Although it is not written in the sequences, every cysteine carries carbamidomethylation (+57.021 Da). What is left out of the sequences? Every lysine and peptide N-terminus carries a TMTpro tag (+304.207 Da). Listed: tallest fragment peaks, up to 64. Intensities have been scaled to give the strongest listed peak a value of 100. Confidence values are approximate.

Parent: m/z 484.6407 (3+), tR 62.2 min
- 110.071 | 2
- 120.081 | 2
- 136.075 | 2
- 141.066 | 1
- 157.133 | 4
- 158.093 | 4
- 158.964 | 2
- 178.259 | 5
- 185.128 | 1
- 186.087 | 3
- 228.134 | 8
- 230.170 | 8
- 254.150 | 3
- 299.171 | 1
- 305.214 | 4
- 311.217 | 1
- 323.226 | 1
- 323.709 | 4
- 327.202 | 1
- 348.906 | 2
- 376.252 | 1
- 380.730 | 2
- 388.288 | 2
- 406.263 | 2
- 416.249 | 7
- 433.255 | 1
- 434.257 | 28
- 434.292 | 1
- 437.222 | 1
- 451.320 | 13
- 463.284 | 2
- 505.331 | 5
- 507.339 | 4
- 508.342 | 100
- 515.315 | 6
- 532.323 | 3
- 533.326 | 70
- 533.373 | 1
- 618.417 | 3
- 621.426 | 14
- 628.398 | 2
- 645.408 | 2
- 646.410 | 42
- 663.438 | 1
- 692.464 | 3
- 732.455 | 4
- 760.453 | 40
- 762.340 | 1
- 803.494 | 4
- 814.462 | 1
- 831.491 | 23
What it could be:
1. EVLNALGK: 99%
Mods: only the fixed ones | Precursor error: -0.1 ppm | Explained intensity: 86% | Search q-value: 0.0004 | Protein match: Amine oxidase [flavin-containing] A (Maoa, Q64133)
Peaks accounted for: {"451.320": "y1 +K", "508.342": "y2 +G", "621.426": "y3 +L", "311.217": "y3^2", "692.464": "y4 +A", "434.257": "b1 +E", "533.326": "b2 +V", "646.410": "b3 +L", "760.453": "b4 +N", "831.491": "b5 +A", "434.292": "y1-NH3", "515.315": "b2-H2O", "628.398": "b3-H2O", "814.462": "b5-NH3", "406.263": "a1", "505.331": "a2", "618.417": "a3", "732.455": "a4", "803.494": "a5", "157.133": "int. AL-CO", "158.093": "int. NA-CO", "185.128": "int. AL", "186.087": "int. NA", "228.134": "int. LN", "299.171": "int. LNA", "327.202": "int. VLN", "305.214": "tag ion"}

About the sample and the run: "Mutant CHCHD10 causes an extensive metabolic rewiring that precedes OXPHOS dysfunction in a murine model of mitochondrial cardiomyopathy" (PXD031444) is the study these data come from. Sample: Mus musculus. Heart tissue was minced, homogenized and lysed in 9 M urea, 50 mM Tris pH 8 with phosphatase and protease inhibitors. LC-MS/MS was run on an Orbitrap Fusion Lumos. Sample details: material: heart. Protease used: trypsin. Instrument: Orbitrap Fusion Lumos; fragmentation: HCD.